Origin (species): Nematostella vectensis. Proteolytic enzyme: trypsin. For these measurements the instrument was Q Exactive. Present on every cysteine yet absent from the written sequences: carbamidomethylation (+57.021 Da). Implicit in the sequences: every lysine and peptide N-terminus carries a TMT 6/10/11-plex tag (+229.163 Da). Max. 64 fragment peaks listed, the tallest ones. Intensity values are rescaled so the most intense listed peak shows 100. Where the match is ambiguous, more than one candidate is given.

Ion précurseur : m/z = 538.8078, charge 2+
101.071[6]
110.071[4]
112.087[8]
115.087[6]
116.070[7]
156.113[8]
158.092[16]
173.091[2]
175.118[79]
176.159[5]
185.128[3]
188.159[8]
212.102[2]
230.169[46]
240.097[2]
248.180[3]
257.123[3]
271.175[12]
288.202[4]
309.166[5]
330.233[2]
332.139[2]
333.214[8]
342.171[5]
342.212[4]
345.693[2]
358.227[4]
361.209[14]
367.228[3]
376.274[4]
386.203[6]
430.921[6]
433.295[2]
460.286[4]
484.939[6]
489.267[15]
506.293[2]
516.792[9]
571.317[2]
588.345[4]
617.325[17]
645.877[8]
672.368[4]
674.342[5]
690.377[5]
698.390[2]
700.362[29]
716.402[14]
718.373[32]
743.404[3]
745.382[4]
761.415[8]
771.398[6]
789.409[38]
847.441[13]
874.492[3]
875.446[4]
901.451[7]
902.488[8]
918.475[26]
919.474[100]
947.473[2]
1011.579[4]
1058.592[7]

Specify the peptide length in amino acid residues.
Length: 7 residues.

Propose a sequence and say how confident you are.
{"MQQTALR": "confident, 99%"}

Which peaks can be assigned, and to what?
175.118 y1, 230.169 intact tag, 789.409 b5, 718.373 b4, 700.362 b4-H2O, 617.325 b3, 158.092 y1-NH3, 489.267 b2, 361.209 b1, 716.402 y6, 271.175 y2-NH3, 761.415 a5, 902.488 b6, 333.214 a1, 112.087 Imm-R-NH3, 101.071 Imm-Q, 771.398 b5-H2O, 690.377 a4, 588.345 y5, 460.286 y4, 342.212 y3-NH3, 288.202 y2, 874.492 a6, 257.123 QQ internal, 185.128 AL internal, 571.317 y5-NH3, 698.390 y6-H2O, 173.091 TA internal

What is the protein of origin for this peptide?
Uncharacterized protein (NEMVEDRAFT_v1g116629, A7SFL4), residues 94 to 100.

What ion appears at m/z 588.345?
The ion observed at m/z 588.345 is y5. It represents the last 5 residues (QTALR), charge 1+.

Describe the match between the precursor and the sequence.
The mass error is -0.1 ppm, as the calculated m/z is 538.8078.

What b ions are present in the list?
b1, b2, b3, b4, b5 and b6.